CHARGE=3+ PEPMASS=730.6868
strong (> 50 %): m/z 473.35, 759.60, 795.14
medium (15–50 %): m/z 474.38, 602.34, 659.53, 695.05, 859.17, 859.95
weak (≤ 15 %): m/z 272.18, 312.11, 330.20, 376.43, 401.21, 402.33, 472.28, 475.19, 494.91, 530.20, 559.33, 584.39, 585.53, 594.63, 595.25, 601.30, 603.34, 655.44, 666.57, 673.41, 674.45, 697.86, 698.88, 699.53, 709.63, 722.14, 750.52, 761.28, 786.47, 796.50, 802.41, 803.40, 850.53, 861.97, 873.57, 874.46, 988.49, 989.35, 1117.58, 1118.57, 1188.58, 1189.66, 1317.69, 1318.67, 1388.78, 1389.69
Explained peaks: 473.35 = y2 | 602.34 = y3 | 673.41 = y4 | 802.41 = y5 | 859.95 = y13(2+) | 472.28 = b3 | 601.30 = b4 | 988.49 = b7 | 1117.58 = b8 | 559.33 = b8(2+) | 1188.58 = b9 | 595.25 = b9(2+) | 1317.69 = b10 | 659.53 = b10(2+) | 1388.78 = b11 | 695.05 = b11(2+) | 759.60 = b12(2+) | 750.52 = b12-18(2+) | 795.14 = b13(2+) or y12(2+) | 474.38 = y2 isotope | 603.34 = y3 isotope | 674.45 = y4 isotope | 803.40 = y5 isotope | 989.35 = b7 isotope | 1189.66 = b9 isotope | 1318.67 = b10 isotope
Putative IDs:
* [+229.1629]-GGQEEEEEAEAEAEPK[+229.1629] (99%)
Modified residues: a TMT 6/10/11-plex tag on the N-terminus and a TMT 6/10/11-plex tag on K16
Chemical formula: C85[13C]8H146N20[15N]2O38
Monoisotopic mass: 2189.0377 Da
Mass error: +0.4 ppm
Bonds covered: 10 of 15
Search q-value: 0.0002
Protein match: ATP-dependent RNA helicase (PAPYR_8558, A0ABQ8UAC5)
Position in protein: 439-454
Species: Paratrimastix pyriformis
Neutral mass: 2189.039 Da

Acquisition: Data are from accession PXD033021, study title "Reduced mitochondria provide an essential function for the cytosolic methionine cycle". Sample source (organism): Paratrimastix pyriformis. Peptides were produced with trypsin as the protease. Instrument used: Orbitrap Fusion. Fragmentation used: CID. Fragment m/z values are accurate only to about 0.5.